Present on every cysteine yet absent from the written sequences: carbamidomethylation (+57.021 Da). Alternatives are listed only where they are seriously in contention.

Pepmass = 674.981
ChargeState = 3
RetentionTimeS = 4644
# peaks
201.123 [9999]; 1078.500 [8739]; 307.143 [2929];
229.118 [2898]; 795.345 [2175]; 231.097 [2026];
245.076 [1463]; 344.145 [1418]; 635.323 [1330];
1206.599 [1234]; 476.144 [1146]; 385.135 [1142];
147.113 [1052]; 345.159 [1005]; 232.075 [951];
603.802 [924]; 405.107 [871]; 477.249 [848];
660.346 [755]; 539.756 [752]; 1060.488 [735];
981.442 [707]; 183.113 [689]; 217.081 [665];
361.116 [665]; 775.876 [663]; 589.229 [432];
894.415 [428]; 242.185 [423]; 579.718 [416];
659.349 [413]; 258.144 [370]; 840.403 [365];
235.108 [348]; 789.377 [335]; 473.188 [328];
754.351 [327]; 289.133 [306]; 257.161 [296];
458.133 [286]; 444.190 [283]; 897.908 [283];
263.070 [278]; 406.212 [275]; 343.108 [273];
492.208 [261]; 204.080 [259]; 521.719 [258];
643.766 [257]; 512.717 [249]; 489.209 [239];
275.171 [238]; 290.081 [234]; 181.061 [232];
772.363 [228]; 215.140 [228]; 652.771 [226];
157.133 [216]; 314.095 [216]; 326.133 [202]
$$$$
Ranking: {"DLDECALKPSVCGTAVCK": "99%"}
Mods: only the fixed ones
Chemical formula: C82H139N23O30S3
Monoisotopic mass: 2021.9220 Da
Intensity explained: 82%
Backbone bonds with an ion: 14 of 17
Residues whose order the peaks leave open: D1-L2, C5-A6, G13-T14
Annotation: a2 201.123, y10 1078.500, y2 307.143, b2 229.118, y7 795.345, internal DE 245.076, b3 344.145, y6 635.323, y11 1206.599, internal DECA 476.144, y1 147.113, internal CAL 345.159, internal CA 232.075, y11 2+ 603.802, internal DEC 405.107, y4 477.249, y12 2+ 660.346, y10 2+ 539.756, y10-H2O 1060.488, y9 981.442, internal DE-CO 217.081, internal ECA 361.116, y14 2+ 775.876, y8 894.415, internal LK 242.185, y15 2+ 840.403, b4 473.188, y2-H2O 289.133, internal PSVC 444.190, y16 2+ 897.908, y3 406.212, internal ECA-H2O 343.108, internal CA-CO 204.080, internal EC 290.081, b3-H2O 326.133

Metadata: Proteins were proteolysed with trypsin. Mass spectrometer used: Q Exactive Plus.